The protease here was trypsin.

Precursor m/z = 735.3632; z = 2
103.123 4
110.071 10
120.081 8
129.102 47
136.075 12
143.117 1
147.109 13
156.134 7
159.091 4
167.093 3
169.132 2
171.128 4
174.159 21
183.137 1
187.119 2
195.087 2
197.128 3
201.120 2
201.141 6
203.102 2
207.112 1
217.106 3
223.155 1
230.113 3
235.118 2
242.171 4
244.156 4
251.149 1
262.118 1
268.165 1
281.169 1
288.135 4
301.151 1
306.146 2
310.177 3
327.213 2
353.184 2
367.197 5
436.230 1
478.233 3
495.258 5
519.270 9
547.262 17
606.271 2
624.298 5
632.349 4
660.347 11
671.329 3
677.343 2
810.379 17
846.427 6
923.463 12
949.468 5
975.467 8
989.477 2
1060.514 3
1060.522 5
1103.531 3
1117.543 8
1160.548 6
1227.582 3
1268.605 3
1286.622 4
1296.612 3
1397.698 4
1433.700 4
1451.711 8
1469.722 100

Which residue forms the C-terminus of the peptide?
K, that is, lysine.

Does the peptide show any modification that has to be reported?
Yes. Mods: cyclisation to pyroglutamate on the N-terminus.

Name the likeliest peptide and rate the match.
[Gln->pyro-Glu]-QLQGHIWEQGYK
How sure: 99%
Other possibilities: nothing close

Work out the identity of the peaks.
imm H (110.07) | y1-H2O (129.10) | imm Y (136.08) | imm W (159.09) | a2 (197.13) | b2-H2O (207.11) | y2 (310.18) | b3 (353.18) | y3 (367.20) | internal LQGH (436.23) | y4-NH3 (478.23) | y4 (495.26) | a5 (519.27) | b5 (547.26) | y5 (624.30) | a6 (632.35) | b6 (660.35) | y11-NH3++ (671.33) | y6 (810.38) | b7 (846.43) | y7 (923.46) | b8 (975.47) | y8 (1060.52) | b9 (1103.53) | y9 (1117.54) | b10 (1160.55) | y10-H2O (1227.58) | prec (1469.72)

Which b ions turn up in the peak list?
b3, b5, b6, b7, b8, b9 and b10.

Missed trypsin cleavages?
Missed cleavages: none.